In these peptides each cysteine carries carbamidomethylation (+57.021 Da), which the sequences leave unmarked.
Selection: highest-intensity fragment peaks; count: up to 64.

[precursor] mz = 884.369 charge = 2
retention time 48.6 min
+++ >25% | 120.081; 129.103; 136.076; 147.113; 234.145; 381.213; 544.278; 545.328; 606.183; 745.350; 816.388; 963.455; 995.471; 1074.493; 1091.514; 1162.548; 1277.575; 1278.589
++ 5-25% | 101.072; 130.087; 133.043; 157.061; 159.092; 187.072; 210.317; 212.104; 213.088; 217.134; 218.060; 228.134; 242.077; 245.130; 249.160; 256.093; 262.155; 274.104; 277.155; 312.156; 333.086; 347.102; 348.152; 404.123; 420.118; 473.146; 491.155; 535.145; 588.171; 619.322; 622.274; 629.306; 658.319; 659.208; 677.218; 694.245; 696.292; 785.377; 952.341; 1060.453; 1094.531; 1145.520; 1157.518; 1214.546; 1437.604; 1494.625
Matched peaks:
147.113  y1
234.145  y2
381.213  y3
544.278  y4
658.319  y5
745.350  y6
816.388  y7
963.455  y8
1091.514  y9
1162.548  y10
1277.575  y11
1437.604  y12
1494.625  y13
187.072  b2
274.104  b3
491.155  b5
606.183  b6
677.218  b7
952.341  b9
129.103  y1-H2O
130.087  y1-NH3
1074.493  y9-NH3
1145.520  y10-NH3
256.093  b3-H2O
473.146  b5-H2O
588.171  b6-H2O
659.208  b7-H2O
218.060  int GC
333.086  int GCD
347.102  int CDA
404.123  int GCDA
420.118  int N(deam)SGC
101.072  immonium Q
120.081  immonium F
133.043  immonium C(cam)
136.076  immonium Y
1278.589  y11 iso1
Call: AN(deam)SGCDAQFASNYFSK
Conf.: 0.98
PTMs: deamidation on N2 | Chemical formula: C75H106N20O28S | Calculated mass: 1766.7206 Da | Matched intensity: 72% | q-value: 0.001 | Order not shown by the fragments: A1-N2

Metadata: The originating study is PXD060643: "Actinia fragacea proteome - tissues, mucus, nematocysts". Organism(s): Actinia fragacea. Recorded for this sample: extract: SDT buffer protein extract, trypsin digest. Protease for the digest: trypsin. The spectra come from Q Exactive HF, and fragmentation was by HCD.